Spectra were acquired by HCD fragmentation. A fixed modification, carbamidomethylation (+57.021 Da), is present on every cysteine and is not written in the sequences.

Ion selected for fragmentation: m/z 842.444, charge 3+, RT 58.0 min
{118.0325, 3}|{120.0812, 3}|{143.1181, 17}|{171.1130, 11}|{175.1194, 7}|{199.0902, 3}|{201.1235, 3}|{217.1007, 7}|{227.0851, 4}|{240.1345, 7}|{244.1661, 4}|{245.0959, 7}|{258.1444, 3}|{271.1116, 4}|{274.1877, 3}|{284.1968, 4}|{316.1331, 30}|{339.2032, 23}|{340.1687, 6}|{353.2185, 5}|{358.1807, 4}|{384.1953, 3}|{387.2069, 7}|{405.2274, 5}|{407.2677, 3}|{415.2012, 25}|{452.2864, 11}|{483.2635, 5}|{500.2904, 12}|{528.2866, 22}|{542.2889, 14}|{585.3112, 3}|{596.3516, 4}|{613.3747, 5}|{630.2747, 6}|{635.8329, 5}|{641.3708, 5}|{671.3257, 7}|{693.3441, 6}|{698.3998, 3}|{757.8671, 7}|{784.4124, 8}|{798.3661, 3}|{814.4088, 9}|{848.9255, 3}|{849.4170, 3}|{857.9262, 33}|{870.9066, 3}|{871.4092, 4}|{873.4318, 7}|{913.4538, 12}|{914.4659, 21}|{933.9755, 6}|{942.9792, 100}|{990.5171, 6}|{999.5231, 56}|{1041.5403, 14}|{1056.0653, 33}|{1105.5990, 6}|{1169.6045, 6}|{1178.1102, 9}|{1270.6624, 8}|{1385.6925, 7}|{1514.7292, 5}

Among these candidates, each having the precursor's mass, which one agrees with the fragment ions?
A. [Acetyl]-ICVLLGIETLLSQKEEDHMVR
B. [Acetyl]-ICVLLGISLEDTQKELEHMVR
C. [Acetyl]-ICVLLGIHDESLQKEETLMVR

It's B: [Acetyl]-ICVLLGISLEDTQKELEHMVR. Number of matched b and y ions: 15 for A, 28 for B and 14 for C.

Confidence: high, 99%
Peak assignments:
942.9792 → y16^2+
999.5231 → y17^2+
1056.0653 → y18^2+
857.9262 → y14^2+
316.1331 → b2
415.2012 → b3
528.2866 → b4
914.4659 → y15^2+
143.1181 → internal-LG-CO
542.2889 → y4
1041.5403 → y8
500.2904 → a4
913.4538 → y7
171.1130 → internal-LG
814.4088 → y13^2+
784.4124 → y6
1270.6624 → y10
671.3257 → y5
387.2069 → a3
240.1345 → internal-KE-H2O
175.1194 → y1
1385.6925 → y11
757.8671 → y12^2+
1169.6045 → y9
933.9755 → y16-H2O^2+
1105.5990 → y19^2+
693.3441 → y11^2+
990.5171 → y17-H2O^2+
1514.7292 → y12
641.3708 → b5
613.3747 → a5
635.8329 → y10^2+
405.2274 → y3
284.1968 → internal-LLG
849.4170 → y14-NH3^2+
698.3998 → b6
585.3112 → y9^2+
258.1444 → internal-KE
201.1235 → internal-IS
274.1877 → y2
848.9255 → y14-H2O^2+
384.1953 → y6-NH3^2+